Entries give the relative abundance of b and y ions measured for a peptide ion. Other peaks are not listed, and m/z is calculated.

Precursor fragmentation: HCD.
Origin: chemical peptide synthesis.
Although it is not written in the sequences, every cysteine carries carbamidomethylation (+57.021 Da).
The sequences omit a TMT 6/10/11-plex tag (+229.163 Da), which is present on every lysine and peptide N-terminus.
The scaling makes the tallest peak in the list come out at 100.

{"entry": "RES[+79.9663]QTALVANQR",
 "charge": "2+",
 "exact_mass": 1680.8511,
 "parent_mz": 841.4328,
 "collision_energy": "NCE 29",
 "x": [175.119, 303.178, 386.271, 417.220, 488.258, 515.314, 548.273, 587.326, 700.410, 754.377, 771.447, 872.495, 1000.553, 1095.540, 1167.552, 1194.608],
 "h": [39, 14, 45, 12, 34, 25, 11, 22, 21, 8, 100, 21, 39, 11, 9, 13],
 "ion": ["y1", "y2", "b1", "y3", "y4", "b2", "b7^2", "y5", "y6", "b11^2", "y7", "y8", "y9", "b7", "y10", "b8"]}

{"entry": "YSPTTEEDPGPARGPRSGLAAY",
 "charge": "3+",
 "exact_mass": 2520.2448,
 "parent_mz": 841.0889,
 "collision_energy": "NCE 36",
 "x": [182.081, 253.118, 393.234, 480.266, 678.366, 685.370, 891.468, 908.456, 1037.499, 1152.526],
 "h": [2, 1, 5, 7, 2, 100, 2, 2, 1, 15],
 "ion": ["y1", "y2", "b1", "b2", "b4", "y14^2", "y9", "b6", "b7", "b8"]}

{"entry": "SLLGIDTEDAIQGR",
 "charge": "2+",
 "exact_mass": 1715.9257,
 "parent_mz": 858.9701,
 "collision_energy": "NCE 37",
 "x": [175.119, 232.140, 317.202, 360.199, 430.286, 543.370, 544.320, 600.392, 659.347, 713.476, 788.390, 828.503, 889.437, 929.551, 1004.464, 1058.593, 1117.548, 1173.620, 1174.570, 1244.657, 1287.654, 1357.741, 1400.738, 1485.800],
 "h": [32, 10, 58, 9, 60, 40, 100, 35, 15, 19, 3, 33, 46, 4, 12, 4, 5, 21, 29, 12, 14, 3, 7, 1],
 "ion": ["y1", "y2", "b1", "y3", "b2", "b3", "y5", "b4", "y6", "b5", "y7", "b6", "y8", "b7", "y9", "b8", "y10", "b9", "y11", "b10", "y12", "b11", "y13", "b12"]}

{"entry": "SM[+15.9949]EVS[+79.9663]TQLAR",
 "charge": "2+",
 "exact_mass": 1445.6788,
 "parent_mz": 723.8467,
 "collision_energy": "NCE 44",
 "x": [175.119, 246.156, 317.202, 359.240, 464.238, 487.299, 492.232, 588.346, 593.280, 692.349],
 "h": [100, 12, 28, 10, 5, 14, 3, 11, 10, 3],
 "ion": ["y1", "y2", "b1", "y3", "b2", "y4", "y8^2", "y5", "b3", "b4"]}

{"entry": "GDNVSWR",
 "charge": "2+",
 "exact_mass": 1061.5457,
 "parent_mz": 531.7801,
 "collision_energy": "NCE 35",
 "x": [175.119, 287.192, 361.198, 402.219, 448.230, 516.262, 547.299, 615.330, 661.342, 702.362, 776.369],
 "h": [100, 6, 8, 54, 11, 70, 8, 48, 53, 68, 7],
 "ion": ["y1", "b1", "y2", "b2", "y3", "b3", "y4", "b4", "y5", "b5", "y6"]}

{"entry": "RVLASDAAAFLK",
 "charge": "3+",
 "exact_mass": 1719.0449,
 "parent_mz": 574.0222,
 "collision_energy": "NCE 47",
 "x": [193.639, 243.174, 299.716, 335.234, 376.276, 378.750, 386.271, 436.264, 471.782, 485.340, 489.360, 507.301, 542.819, 598.424, 636.428, 669.461, 707.465, 756.493, 778.502, 849.540, 871.520, 942.557, 1013.594, 1084.631],
 "h": [5, 1, 3, 2, 45, 3, 6, 100, 22, 1, 31, 11, 3, 1, 13, 1, 7, 2, 2, 1, 25, 5, 4, 2],
 "ion": ["b1^2", "b2^2", "b3^2", "b4^2", "y1", "b5^2", "b1", "b6^2", "b7^2", "b2", "y2", "b8^2", "b9^2", "b3", "y3", "b4", "y4", "b5", "y5", "y6", "b6", "b7", "b8", "b9"]}

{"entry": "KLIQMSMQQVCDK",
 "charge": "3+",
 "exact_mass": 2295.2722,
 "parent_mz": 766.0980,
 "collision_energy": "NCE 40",
 "x": [294.218, 326.170, 350.760, 376.276, 407.302, 471.331, 491.303, 536.851, 580.367, 587.428, 645.888, 651.333, 700.512, 709.917, 750.402, 773.946, 813.596, 878.460, 941.655, 1006.519, 1072.695, 1159.727, 1290.768],
 "h": [24, 3, 34, 100, 45, 89, 24, 35, 60, 31, 11, 59, 20, 14, 27, 5, 20, 13, 20, 5, 9, 12, 4],
 "ion": ["b1^2", "y3^2", "b2^2", "y1", "b3^2", "b4^2", "y2", "b5^2", "b6^2", "b1", "b7^2", "y3", "b2", "b8^2", "y4", "b9^2", "b3", "y5", "b4", "y6", "b5", "b6", "b7"]}

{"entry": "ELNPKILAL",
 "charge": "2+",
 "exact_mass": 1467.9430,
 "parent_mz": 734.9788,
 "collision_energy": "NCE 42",
 "x": [132.102, 203.139, 359.213, 472.297, 499.334, 520.829, 555.876, 577.371, 586.340, 633.913, 669.431, 683.393, 786.565, 883.618, 1040.651, 1153.734],
 "h": [2, 3, 100, 45, 5, 100, 1, 48, 75, 27, 7, 5, 2, 17, 1, 1],
 "ion": ["y1", "y2", "b1", "b2", "y7^2", "b5^2", "y8^2", "b6^2", "b3", "b7^2", "b8^2", "b4", "y5", "y6", "b5", "b6"]}

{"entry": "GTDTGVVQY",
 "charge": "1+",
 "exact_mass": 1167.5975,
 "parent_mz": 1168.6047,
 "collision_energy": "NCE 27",
 "x": [287.192, 310.140, 388.239, 503.266, 604.314, 661.335, 760.404, 859.472, 987.531],
 "h": [2, 1, 6, 54, 17, 23, 96, 100, 76],
 "ion": ["b1", "y2", "b2", "b3", "b4", "b5", "b6", "b7", "b8"]}

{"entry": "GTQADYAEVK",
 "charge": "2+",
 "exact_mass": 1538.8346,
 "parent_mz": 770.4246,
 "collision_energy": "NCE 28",
 "x": [287.192, 376.276, 388.239, 475.344, 516.298, 587.335, 604.387, 675.424, 702.362, 838.487, 865.425, 936.462, 953.514, 1024.551, 1065.505, 1152.610, 1164.573, 1253.657],
 "h": [10, 62, 17, 44, 21, 15, 16, 19, 100, 84, 13, 14, 15, 15, 28, 5, 23, 7],
 "ion": ["b1", "y1", "b2", "y2", "b3", "b4", "y3", "y4", "b5", "y5", "b6", "b7", "y6", "y7", "b8", "y8", "b9", "y9"]}

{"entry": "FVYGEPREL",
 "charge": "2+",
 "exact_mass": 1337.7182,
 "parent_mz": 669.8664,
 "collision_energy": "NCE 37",
 "x": [132.102, 377.239, 417.246, 476.307, 514.298, 539.798, 604.319, 639.370, 696.392, 700.362, 825.434, 863.426, 922.487, 962.494],
 "h": [1, 38, 1, 25, 100, 9, 2, 14, 19, 6, 55, 10, 1, 9],
 "ion": ["y1", "b1", "y3", "b2", "y4", "b7^2", "b8^2", "b3", "b4", "y6", "b5", "y7", "b6", "y8"]}

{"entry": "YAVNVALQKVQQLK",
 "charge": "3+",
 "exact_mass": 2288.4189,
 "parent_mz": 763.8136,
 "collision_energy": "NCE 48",
 "x": [376.276, 393.234, 464.271, 489.360, 563.339, 601.405, 617.418, 677.382, 723.448, 745.477, 776.450, 837.011, 844.545, 847.488, 960.572, 1088.630],
 "h": [57, 98, 100, 29, 49, 2, 11, 78, 5, 12, 32, 2, 10, 31, 9, 6],
 "ion": ["y1", "b1", "b2", "y2", "b3", "y6^2", "y3", "b4", "b9^2", "y4", "b5", "b11^2", "y5", "b6", "b7", "b8"]}

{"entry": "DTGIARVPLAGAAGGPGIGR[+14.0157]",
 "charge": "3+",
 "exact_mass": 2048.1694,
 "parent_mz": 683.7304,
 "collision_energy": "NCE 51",
 "x": [189.135, 246.156, 257.161, 314.182, 345.197, 359.240, 413.730, 416.262, 422.248, 446.245, 471.782, 503.266, 513.314, 520.309, 554.317, 576.851, 612.369, 616.350, 627.357, 640.880, 676.398, 687.387, 698.394, 711.917, 740.428, 768.938, 769.432, 826.453, 843.489, 897.490, 1010.574, 1107.627, 1152.694, 1206.695, 1280.752],
 "h": [58, 10, 2, 3, 52, 3, 2, 6, 25, 24, 4, 100, 14, 4, 2, 6, 2, 66, 10, 18, 10, 26, 8, 3, 9, 3, 6, 44, 2, 10, 4, 10, 2, 2, 1],
 "ion": ["y1", "y2", "y5^2", "y7^2", "b1", "y3", "y10^2", "y4", "b6^2", "b2", "b7^2", "b3", "y5", "b8^2", "y13^2", "b9^2", "b10^2", "b4", "y7", "b11^2", "b12^2", "b5", "y8", "b13^2", "b14^2", "b15^2", "y9", "y10", "b6", "y11", "y12", "y13", "b9", "y14", "b11"]}